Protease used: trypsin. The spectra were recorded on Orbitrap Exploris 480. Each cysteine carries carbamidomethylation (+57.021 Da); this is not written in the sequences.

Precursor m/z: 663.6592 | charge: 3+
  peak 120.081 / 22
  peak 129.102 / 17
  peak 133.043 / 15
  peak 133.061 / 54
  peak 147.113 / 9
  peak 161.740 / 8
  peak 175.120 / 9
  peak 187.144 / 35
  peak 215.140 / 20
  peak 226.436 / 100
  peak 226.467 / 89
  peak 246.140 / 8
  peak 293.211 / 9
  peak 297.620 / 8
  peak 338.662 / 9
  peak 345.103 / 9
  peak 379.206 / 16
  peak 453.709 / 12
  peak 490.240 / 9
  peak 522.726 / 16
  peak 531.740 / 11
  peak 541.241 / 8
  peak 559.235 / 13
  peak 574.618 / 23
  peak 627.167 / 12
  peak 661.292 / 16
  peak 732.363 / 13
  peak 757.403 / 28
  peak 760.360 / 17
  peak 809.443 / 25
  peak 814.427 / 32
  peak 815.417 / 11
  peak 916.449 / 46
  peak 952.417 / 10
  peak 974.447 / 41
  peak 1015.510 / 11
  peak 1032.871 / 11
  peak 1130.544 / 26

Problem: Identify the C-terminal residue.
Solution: Residue: arginine (R).

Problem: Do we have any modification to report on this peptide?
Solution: No, none.

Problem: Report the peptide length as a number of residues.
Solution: A total of 17 residues.

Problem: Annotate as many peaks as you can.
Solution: y1 +R = 175.120, y3 +WE = 490.240, y6 +PGL = 757.403, y6 2+ = 379.206, y7 +G = 814.427, y8 +C = 974.447, y10 +GV = 1130.544, b5 = 661.292, b6 +V = 760.360, b8 +VG = 916.449, b9 +V = 1015.510, a6 = 732.363, Imm-C(cam) = 133.043

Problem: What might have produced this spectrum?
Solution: RLACCVVGVCGPGLWER, 0.99